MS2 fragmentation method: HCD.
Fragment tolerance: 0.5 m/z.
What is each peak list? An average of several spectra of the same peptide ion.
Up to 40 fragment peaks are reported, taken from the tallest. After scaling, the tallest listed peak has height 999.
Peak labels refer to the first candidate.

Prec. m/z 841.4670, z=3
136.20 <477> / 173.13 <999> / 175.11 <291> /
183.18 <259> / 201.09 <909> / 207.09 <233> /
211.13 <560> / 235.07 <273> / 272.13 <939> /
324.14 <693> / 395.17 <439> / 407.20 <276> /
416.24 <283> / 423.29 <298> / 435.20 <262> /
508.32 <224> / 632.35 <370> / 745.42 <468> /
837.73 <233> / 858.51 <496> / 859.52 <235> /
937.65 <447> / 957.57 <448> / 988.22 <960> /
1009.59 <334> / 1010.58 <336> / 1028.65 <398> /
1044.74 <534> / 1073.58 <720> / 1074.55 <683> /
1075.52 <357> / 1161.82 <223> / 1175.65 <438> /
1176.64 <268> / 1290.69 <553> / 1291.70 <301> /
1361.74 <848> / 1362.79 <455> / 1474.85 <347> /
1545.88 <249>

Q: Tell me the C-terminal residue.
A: That is arginine (R).

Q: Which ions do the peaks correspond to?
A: 175.11 y1 +R; 416.24 y3 +LK; 632.35 y5 +TD; 745.42 y6 +L; 858.51 y7 +L; 957.57 y8 +V; 1028.65 y9 +A; 1175.65 y10 +F; 1290.69 y11 +D; 1361.74 y12 +A; 1474.85 y13 +L; 1545.88 y14 +A; 837.73 y15^2 +Q; 937.65 y17^2 +AE; 988.22 y18^2 +T; 1044.74 y19^2 +L; 1161.82 y21^2 +AY; 201.09 b2 +SL; 272.13 b3 +A; 435.20 b4 +Y; 1010.58 y9-H2O; 183.18 b2-H2O; 173.13 a2; 407.20 a4; 136.20 Y immonium; 859.52 y7 isotope; 1176.64 y10 isotope; 1291.70 y11 isotope; 1362.79 y12 isotope

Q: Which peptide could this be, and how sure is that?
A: SLAYLTAEQALADFAVLLTDLKR [99%]